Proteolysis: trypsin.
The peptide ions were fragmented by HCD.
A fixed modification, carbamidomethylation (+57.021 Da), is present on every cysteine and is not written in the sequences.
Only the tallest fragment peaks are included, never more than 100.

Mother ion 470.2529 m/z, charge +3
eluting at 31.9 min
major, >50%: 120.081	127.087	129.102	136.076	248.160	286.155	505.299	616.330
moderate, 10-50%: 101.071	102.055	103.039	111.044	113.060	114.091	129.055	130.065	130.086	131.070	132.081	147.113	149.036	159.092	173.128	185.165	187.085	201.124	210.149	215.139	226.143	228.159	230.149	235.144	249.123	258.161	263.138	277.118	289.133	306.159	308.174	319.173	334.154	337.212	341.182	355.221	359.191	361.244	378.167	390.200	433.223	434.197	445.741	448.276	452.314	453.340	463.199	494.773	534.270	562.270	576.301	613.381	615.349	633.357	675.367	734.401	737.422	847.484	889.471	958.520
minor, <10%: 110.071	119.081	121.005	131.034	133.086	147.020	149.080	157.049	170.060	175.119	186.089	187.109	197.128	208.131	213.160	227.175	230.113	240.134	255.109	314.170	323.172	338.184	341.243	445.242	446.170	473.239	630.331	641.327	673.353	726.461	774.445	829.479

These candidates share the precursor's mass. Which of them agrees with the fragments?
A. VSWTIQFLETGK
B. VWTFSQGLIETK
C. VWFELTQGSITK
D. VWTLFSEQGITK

C. The b and y ions that match come to 2 for A, 4 for B, 11 for C and 7 for D.

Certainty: 99%
Peak identities: 101.071 (immonium Q), 102.055 (immonium E), 120.081 (immonium F), 129.102 (y1-H2O), 130.086 (y1-NH3), 147.113 (y1), 159.092 (immonium W), 230.149 (y2-H2O), 248.160 (y2), 258.161 (a2), 286.155 (b2), 308.174 (y6-H2O++), 359.191 (y7-NH3++), 361.244 (y3), 390.200 (internal-FEL), 433.223 (b3), 448.276 (y4), 463.199 (internal-WFE), 505.299 (y5), 534.270 (a4), 562.270 (b4), 615.349 (y6-H2O), 616.330 (y6-NH3), 633.357 (y6), 734.401 (y7), 829.479 (y8-H2O), 847.484 (y8), 958.520 (y9-H2O)